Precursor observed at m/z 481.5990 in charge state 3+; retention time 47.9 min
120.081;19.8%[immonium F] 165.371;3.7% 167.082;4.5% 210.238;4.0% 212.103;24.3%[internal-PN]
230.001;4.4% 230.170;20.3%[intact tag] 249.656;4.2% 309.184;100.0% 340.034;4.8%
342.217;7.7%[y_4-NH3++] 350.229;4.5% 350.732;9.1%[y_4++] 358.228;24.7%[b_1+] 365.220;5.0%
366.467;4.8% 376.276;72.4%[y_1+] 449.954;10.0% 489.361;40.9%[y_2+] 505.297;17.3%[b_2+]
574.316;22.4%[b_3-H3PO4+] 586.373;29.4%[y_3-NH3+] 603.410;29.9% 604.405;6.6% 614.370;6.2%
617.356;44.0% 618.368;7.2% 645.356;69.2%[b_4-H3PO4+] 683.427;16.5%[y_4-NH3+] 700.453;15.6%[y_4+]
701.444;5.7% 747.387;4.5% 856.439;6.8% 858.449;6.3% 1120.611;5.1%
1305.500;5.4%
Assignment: [TMT6plex]-QFS[Phospho]APNLK[TMT6plex]
Estimated probability: 99%
Bond coverage: 5 of 7
Observed mass: 1441.775 Da
Order not fixed by the main ion series: S3-A4, P5-N6

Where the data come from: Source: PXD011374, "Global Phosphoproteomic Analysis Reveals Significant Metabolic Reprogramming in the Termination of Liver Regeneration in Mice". The sample was sourced from Mus musculus. The study maps protein phosphorylation in mouse liver at day 5 after partial hepatectomy, the termination phase of liver regeneration. It compares this with control liver. Samples were TMT-labelled and pooled, fractionated by high-pH reverse-phase chromatography, and phosphopeptides were enriched before LC-MS/MS. Experimental condition: material: liver; extract: phosphopeptides (IMAC enrichment). enzyme=trypsin. Instrument: Q Exactive Plus (fragmentation by HCD).